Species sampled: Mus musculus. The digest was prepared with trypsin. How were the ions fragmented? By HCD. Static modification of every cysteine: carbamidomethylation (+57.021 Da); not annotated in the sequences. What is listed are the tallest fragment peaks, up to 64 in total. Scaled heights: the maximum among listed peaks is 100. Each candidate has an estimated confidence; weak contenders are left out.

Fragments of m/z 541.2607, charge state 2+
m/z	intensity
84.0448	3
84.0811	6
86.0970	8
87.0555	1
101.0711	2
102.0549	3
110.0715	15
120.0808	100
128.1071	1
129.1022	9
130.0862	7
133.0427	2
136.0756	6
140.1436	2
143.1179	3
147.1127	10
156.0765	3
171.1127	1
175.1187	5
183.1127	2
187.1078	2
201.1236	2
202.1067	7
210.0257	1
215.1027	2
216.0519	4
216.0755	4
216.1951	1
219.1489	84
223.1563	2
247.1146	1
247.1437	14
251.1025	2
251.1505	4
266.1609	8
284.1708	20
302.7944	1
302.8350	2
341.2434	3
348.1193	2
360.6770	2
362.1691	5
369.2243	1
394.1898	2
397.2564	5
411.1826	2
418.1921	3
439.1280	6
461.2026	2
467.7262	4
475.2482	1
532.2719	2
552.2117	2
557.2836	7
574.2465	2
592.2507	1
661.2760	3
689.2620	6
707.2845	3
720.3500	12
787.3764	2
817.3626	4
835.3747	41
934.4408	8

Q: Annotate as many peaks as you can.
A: 147.11 is y1, 284.17 is y2, 397.26 is y3, 557.28 is y4, 720.35 is y5, 360.68 is y5(2+), 835.37 is y6, 418.19 is y6(2+), 934.44 is y7, 467.73 is y7(2+), 247.14 is b2, 362.17 is b3, 129.10 is y1-H2O, 130.09 is y1-NH3, 266.16 is y2-H2O, 817.36 is y6-H2O, 219.15 is a2, 187.11 is int VD-CO, 215.10 is int VD, 223.16 is int LH-CO, 251.15 is int LH, 411.18 is int CLH, 439.13 is int DYC, 552.21 is int DYCL, 574.25 is int YCLH, 84.08 is imm(K-NH3), 86.10 is imm(L/I), 110.07 is imm(H), 120.08 is imm(F), 133.04 is imm(C(cam)), 136.08 is imm(Y)

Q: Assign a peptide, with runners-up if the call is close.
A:
* FVDYCLHK, 0.99